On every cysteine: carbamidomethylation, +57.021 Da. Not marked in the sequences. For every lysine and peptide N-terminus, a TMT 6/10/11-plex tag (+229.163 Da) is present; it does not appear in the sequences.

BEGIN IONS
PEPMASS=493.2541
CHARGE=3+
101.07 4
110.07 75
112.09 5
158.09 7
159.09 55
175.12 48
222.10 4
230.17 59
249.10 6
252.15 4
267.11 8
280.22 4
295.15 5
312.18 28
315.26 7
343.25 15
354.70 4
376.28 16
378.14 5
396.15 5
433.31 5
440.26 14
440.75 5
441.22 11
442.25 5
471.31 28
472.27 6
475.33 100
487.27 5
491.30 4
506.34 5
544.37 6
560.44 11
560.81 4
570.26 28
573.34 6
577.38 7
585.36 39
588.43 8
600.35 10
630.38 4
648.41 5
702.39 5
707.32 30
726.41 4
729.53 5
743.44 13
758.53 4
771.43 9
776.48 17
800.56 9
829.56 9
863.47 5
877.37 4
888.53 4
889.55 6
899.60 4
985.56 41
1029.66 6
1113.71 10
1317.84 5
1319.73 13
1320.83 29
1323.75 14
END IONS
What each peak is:
175.12 y_1 +R
312.18 y_2 +H
441.22 y_3 +E
570.26 y_4 +E
707.32 y_5 +H
343.25 b_1 +I
471.31 b_2 +Q
585.36 b_3 +N
771.43 b_4 +W
158.09 y_1-NH3
295.15 y_2-NH3
315.26 a_1
743.44 a_4
249.10 int. HE-H2O
267.11 int. HE
378.14 int. HEE-H2O
396.15 int. HEE
101.07 Q immonium
110.07 H immonium
112.09 R-NH3 immonium
159.09 W immonium
230.17 whole tag
Rank 1: IQNWHEEHR (near certain)
PTMs: only the fixed ones; Calculated monoisotopic mass: 1476.7425 Da; Matched intensity: 53%; Bond coverage: 8 of 8; Source protein: Radixin (RDX, P35241); Protein's organism: Homo sapiens; Precursor neutral mass: 1476.740 Da; Order not fixed by the main ion series: none

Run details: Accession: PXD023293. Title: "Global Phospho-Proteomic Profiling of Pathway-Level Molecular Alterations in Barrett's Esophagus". Taxon: Homo sapiens. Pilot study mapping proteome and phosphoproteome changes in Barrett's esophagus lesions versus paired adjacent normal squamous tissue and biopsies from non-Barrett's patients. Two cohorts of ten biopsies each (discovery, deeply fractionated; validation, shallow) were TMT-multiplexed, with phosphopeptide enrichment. Conditions of this sample: material: esophageal biopsy; multiplexed: Barrett's esophagus, paired adjacent normal and non-Barrett's control biopsies. The sample was digested using trypsin. The instrument was Q Exactive HF-X. Peaks come from MaxQuant's processed lists, in which most multiply charged fragments are given as 1+.